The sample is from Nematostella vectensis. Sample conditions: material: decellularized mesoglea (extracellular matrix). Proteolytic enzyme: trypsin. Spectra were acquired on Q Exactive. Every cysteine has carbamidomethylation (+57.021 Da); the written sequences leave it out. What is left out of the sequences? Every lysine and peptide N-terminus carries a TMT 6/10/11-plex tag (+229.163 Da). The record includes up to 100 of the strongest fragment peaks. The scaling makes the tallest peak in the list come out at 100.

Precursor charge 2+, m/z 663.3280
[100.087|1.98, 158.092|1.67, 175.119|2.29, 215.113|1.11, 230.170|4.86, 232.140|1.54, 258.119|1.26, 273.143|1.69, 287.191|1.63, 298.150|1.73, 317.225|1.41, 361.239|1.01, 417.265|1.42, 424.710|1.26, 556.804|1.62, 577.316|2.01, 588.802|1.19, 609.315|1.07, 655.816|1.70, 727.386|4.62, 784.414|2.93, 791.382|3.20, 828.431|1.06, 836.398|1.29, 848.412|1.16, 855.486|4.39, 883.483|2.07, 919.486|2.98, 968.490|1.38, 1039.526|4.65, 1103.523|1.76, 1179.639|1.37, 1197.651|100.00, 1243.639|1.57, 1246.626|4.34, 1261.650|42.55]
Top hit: GM(+15.99)TGAQGVM(+15.99)GR [0.90]
Elemental formula: C49[13C]4H93N16[15N]O18S2
Error: -1.2 ppm
Share of listed intensity explained: 12%
Backbone bonds with an ion: 4 of 10
From protein: Uncharacterized protein (NEMVEDRAFT_v1g60560, A7RHL0)
Neutral mass: 1324.641 Da
What each peak is:
230.170 → tag ion
727.386 → y(8)-CH4SO+
784.414 → b(7)-CH4SO+
175.119 → y(1)+
883.483 → b(8)-CH4SO+
158.092 → y(1)-NH3+
287.191 → b(1)+
232.140 → y(2)+
848.412 → b(7)+
215.113 → y(2)-NH3+
828.431 → y(9)-CH4SO+